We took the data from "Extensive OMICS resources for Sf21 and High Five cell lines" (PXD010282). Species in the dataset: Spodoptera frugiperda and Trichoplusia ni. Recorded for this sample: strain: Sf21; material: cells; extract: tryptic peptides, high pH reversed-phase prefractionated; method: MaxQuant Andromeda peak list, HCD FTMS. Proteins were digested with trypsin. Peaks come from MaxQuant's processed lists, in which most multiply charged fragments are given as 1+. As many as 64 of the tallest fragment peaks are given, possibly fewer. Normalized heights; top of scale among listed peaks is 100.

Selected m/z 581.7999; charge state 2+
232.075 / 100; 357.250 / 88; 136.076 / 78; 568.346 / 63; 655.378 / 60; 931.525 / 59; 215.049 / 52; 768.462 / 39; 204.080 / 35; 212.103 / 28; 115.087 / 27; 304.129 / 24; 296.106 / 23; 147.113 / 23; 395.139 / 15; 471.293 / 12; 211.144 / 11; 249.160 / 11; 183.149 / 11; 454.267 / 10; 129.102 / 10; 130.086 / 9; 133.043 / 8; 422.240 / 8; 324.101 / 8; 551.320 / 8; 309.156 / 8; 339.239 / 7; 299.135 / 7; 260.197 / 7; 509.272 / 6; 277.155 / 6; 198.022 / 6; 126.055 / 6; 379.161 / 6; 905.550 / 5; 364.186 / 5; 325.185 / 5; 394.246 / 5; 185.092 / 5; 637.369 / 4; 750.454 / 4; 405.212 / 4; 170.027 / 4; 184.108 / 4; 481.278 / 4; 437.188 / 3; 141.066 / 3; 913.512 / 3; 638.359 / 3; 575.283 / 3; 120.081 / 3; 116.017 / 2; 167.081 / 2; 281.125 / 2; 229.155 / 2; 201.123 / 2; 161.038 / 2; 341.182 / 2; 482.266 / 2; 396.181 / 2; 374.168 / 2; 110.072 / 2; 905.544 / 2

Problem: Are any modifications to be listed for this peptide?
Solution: Yes, namely carbamidomethylation on C2.

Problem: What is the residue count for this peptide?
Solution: The peptide is 10 residues long.

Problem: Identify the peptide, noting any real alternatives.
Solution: AC[Carbamidomethyl]YLSPNPLK, confident

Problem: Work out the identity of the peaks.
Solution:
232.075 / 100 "b2"; 357.250 / 88 "y3"; 136.076 / 78 "Imm-Y"; 568.346 / 63 "y5"; 655.378 / 60 "y6"; 931.525 / 59 "y8"; 215.049 / 52 "unknown"; 768.462 / 39 "y7"; 204.080 / 35 "a2"; 212.103 / 28 "internal PN"; 115.087 / 27 "unknown"; 304.129 / 24 "unknown"; 296.106 / 23 "internal C[Carbamidomethyl]Y-CO"; 147.113 / 23 "y1"; 395.139 / 15 "b3"; 471.293 / 12 "y4"; 211.144 / 11 "internal PL"; 249.160 / 11 "internal YL-CO"; 183.149 / 11 "internal PL-CO"; 454.267 / 10 "y4-NH3"; 129.102 / 10 "y1-H2O"; 130.086 / 9 "y1-NH3"; 133.043 / 8 "Imm-C(cam)"; 422.240 / 8 "internal PNPL"; 324.101 / 8 "internal C[Carbamidomethyl]Y"; 551.320 / 8 "y5-NH3"; 309.156 / 8 "internal PNP"; 339.239 / 7 "y3-H2O"; 299.135 / 7 "internal SPN"; 260.197 / 7 "y2"; 509.272 / 6 "unknown"; 277.155 / 6 "internal YL"; 198.022 / 6 "unknown"; 126.055 / 6 "unknown"; 379.161 / 6 "unknown"; 905.550 / 5 "unknown"; 364.186 / 5 "internal YLS"; 325.185 / 5 "internal NPL"; 394.246 / 5 "unknown"; 185.092 / 5 "internal SP"; 637.369 / 4 "y6-H2O"; 750.454 / 4 "y7-H2O"; 405.212 / 4 "unknown"; 170.027 / 4 "unknown"; 184.108 / 4 "internal PN-CO"; 481.278 / 4 "unknown"; 437.188 / 3 "internal C[Carbamidomethyl]YL"; 141.066 / 3 "unknown"; 913.512 / 3 "y8-H2O"; 638.359 / 3 "unknown"; 575.283 / 3 "unknown"; 120.081 / 3 "unknown"; 116.017 / 2 "unknown"; 167.081 / 2 "internal SP-H2O"; 281.125 / 2 "internal SPN-H2O"; 229.155 / 2 "unknown"; 201.123 / 2 "internal LS"; 161.038 / 2 "unknown"; 341.182 / 2 "unknown"; 482.266 / 2 "unknown"; 396.181 / 2 "unknown"; 374.168 / 2 "unknown"; 110.072 / 2 "unknown"; 905.544 / 2 "unknown"